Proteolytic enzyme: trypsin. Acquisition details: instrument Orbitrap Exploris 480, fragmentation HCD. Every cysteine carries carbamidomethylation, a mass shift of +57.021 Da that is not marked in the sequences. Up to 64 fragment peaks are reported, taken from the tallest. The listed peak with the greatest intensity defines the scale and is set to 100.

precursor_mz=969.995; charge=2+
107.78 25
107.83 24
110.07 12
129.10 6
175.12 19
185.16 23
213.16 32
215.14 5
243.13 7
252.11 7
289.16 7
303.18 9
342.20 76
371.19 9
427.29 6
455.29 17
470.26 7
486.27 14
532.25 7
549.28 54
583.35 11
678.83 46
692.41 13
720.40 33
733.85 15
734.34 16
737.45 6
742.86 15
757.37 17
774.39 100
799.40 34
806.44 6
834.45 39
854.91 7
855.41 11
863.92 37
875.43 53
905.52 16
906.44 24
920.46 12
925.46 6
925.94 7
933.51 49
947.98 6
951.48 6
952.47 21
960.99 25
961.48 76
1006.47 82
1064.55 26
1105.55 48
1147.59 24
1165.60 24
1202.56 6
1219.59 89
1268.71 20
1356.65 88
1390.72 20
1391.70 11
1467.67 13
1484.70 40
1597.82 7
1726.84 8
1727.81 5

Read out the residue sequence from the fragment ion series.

The neutral mass calculated from the precursor m/z 969.995 and charge 2+ is 1937.975 Da.

From the C-terminus, the y series, with water plus one proton (19.018) as its origin:
y1 175.12: +156.10 = R
y2 289.16: +114.04 = N
y4 549.28: +260.12 = a gap (could be L/I + M(+15.99), or P + Y, in either order)
y6 774.39: +225.11 = a gap (could be P + Q, in either order)
y7 875.43: +101.04 = T
y8 1006.47: +131.04 = M
y9 1105.55: +99.08 = V
y10 1219.59: +114.04 = N
y11 1356.65: +137.06 = H
y12 1484.70: +128.05 = Q
y14 1726.84: +242.14 = a gap (could be E + L/I, or K + N, in either order)
From the final y ion to the whole peptide (MH+): 212.14 = a gap (could be L/I + V, in either order)

Start at 1.007 (a proton) and follow the b series from the N-terminus:
b2 213.16: +212.15 = a gap (could be L/I + V, in either order)
b3 342.20: +129.04 = E
b4 455.29: +113.09 = L/I
b5 583.35: +128.06 = Q
b6 720.40: +137.05 = H
b7 834.45: +114.05 = N
b8 933.51: +99.06 = V
b9 1064.55: +131.04 = M
b10 1165.60: +101.05 = T
b12 1390.72: +225.12 = a gap (could be P + Q, in either order)

Partial sequence: <gap 212.15>ELQHNVMT<gap 225.12><gap 260.12>NR. L = Leu or Ile.

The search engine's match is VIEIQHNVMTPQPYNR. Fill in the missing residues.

Gap 212.15 -> VI (212.152)
Gap 225.12 -> PQ (225.111)
Gap 260.12 -> PY (260.116)
Total: 1937.978 Da calculated, 1937.975 Da from the precursor.

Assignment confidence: near certain, 99%
Explained peaks:
mz,ion
110.07,H immonium
175.12,y1
185.16,a2
213.16,b2
215.14,int(IE-CO)
243.13,int(IE)
252.11,int(HN)
289.16,y2
342.20,b3
371.19,int(EIQ)
427.29,a4
455.29,b4
532.25,y4-NH3
549.28,y4
583.35,b5
678.83,y11 2+
692.41,a6
720.40,b6
733.85,y12-H2O 2+
734.34,y12-NH3 2+
742.86,y12 2+
774.39,y6
799.40,y13 2+
834.45,b7
854.91,y14-H2O 2+
855.41,y14-NH3 2+
863.92,y14 2+
875.43,y7
905.52,a8
920.46,y15 2+
933.51,b8
960.99,precursor-H2O 2+
961.48,precursor-NH3 2+
1006.47,y8
1064.55,b9
1105.55,y9
1147.59,b10-H2O
1165.60,b10
1202.56,y10-NH3
1219.59,y10
1356.65,y11
1390.72,b12
1467.67,y12-NH3
1484.70,y12
1726.84,y14